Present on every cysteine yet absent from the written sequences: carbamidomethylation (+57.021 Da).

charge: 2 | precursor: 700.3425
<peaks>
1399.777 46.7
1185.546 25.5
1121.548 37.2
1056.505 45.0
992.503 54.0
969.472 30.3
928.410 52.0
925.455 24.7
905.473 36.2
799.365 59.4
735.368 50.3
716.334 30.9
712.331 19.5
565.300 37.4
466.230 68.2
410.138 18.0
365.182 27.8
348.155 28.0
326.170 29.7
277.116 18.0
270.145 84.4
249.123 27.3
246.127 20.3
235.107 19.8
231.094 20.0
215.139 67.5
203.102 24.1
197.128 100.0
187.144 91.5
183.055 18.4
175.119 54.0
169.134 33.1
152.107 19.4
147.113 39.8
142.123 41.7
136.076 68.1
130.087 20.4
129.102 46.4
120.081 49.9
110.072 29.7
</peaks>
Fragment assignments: 147.113 y1; 365.182 y2; 466.230 y3; 565.300 y4; 712.331 y5; 799.365 y6; 969.472 y8; 1056.505 y9; 1185.546 y10; 215.139 b2; 129.102 y1-18; 130.087 y1-17; 348.155 y2-17; 735.368 y6-64; 905.473 y8-64; 992.503 y9-64; 1121.548 y10-64; 197.128 b2-18; 326.170 b3-18; 187.144 a2
Call: LTESGLSM(ox)VTW(diox)K
ID confidence: highly likely
Precursor mass error: +0.3 ppm
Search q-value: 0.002
Measured neutral mass: 1398.670 Da
Order not shown by the fragments: L1-T2, G5-L6

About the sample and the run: Species listed for the study: Spodoptera frugiperda and Trichoplusia ni. Sample conditions: strain: Sf21; material: cells; extract: tryptic peptides, high pH reversed-phase prefractionated; method: MaxQuant Andromeda peak list, HCD FTMS. The protein sample was treated with trypsin for digestion. Note that fragments of known charge are reported as if singly charged.